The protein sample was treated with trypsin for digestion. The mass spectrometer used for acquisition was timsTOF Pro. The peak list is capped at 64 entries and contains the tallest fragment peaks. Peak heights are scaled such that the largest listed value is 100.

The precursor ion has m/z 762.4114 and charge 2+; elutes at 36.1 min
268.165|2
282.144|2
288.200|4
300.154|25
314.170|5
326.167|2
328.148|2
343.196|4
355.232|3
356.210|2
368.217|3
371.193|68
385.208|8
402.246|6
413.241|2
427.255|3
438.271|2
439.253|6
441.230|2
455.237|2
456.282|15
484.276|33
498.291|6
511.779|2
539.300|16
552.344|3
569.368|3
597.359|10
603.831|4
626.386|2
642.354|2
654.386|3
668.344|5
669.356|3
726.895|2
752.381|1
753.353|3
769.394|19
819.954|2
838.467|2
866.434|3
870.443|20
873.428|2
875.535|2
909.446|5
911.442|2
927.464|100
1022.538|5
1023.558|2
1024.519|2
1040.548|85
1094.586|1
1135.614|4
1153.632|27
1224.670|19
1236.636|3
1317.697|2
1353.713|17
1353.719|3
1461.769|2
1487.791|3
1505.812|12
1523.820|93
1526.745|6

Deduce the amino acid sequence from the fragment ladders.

The precursor at m/z 762.4114 with charge 2+ has a neutral mass of 1522.808 Da.

y series, reading in from the C-terminus, initial value water plus a proton (19.018):
y2 288.200: +269.182 = a gap (could be L/I + R, in either order)
y3 402.246: +114.046 = N
y4 539.300: +137.054 = H
y5 668.344: +129.044 = E
y6 769.394: +101.050 = T
y7 870.443: +101.049 = T
y8 927.464: +57.021 = G
y9 1040.548: +113.084 = L/I
y10 1153.632: +113.084 = L/I
y11 1224.670: +71.038 = A
y12 1353.713: +129.043 = E
Beyond the last y ion, up to the whole peptide (MH+): 170.10 = a gap (could be A + V, or G + L/I, in either order)

b series | from N-terminus | start H+ (1.007):
b ion 300.154: +299.147 = a gap (could be L/I + W, in either order)
b ion 371.193: +71.039 = A
b ion 484.276: +113.083 = L/I
b ion 597.359: +113.083 = L/I
b ion 654.386: +57.027 = G
b ion 1236.636: +582.250 = a gap, left open
Spacing between the final b ion and MH+ minus water: 269.17 = a gap (could be L/I + R, in either order)

Sequence with mass gaps: (170.10 Da)EALLGTTEHN(269.182 Da). Mass does not tell L from I, so L stands for either.

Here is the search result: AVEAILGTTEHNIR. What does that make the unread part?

AV accounts for the 170.10 gap (calc. 170.106).
IR accounts for the 269.182 gap (calc. 269.185).
Peptide mass: 1522.810 Da (calculated).

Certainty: 0.99
Peak labels:
927.464  y8
1523.820  precursor
1040.548  y9
371.193  b4
484.276  b5
1153.632  y10
300.154  b3
870.443  y7
1224.670  y11
769.394  y6
1353.713  y12
539.300  y4
456.282  a5
597.359  b6
402.246  y3
909.446  y8-H2O
668.344  y5
1022.538  y9-H2O
314.170  internal EAI
288.200  y2
343.196  a4
1135.614  y10-H2O
603.831  y11-H2O++
654.386  b7
355.232  internal AILG
569.368  a6
427.255  internal EAIL
1236.636  b12
626.386  a7
726.895  y13++
282.144  b3-H2O
413.241  internal VEAI
511.779  y9-H2O++
838.467  b9-H2O